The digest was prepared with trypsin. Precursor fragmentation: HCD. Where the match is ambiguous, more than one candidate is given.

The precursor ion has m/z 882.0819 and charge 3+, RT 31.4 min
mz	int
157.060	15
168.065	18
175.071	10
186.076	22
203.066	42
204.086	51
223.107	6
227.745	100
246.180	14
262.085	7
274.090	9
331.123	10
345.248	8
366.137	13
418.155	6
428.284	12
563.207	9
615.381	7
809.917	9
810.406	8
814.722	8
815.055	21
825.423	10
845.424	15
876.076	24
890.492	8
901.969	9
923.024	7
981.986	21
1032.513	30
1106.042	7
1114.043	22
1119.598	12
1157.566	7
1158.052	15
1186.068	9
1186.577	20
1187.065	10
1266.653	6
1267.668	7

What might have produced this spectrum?
SDAGSYTC[+57.0215]IATNHFGTASSTGNVVVK
Match confidence: 0.99

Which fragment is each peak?
246.180: y2 | 345.248: y3 | 615.381: y6 | 890.492: y9 | 1119.598: y12 | 1266.653: y13 | 809.917: y16²⁺ | 845.424: y17²⁺ | 901.969: y18²⁺ | 981.986: y19²⁺ | 1032.513: y20²⁺ | 1114.043: y21²⁺ | 1157.566: y22²⁺ | 1186.068: y23²⁺ | 814.722: y24³⁺ | 203.066: b2 | 331.123: b4 | 418.155: b5 | 563.207: b6-H2O | 175.071: a2 | 876.076: parent-H2O³⁺ | 262.085: internal TC[+57.0215] | 815.055: y24³⁺ 13C | 1186.577: y23²⁺ 13C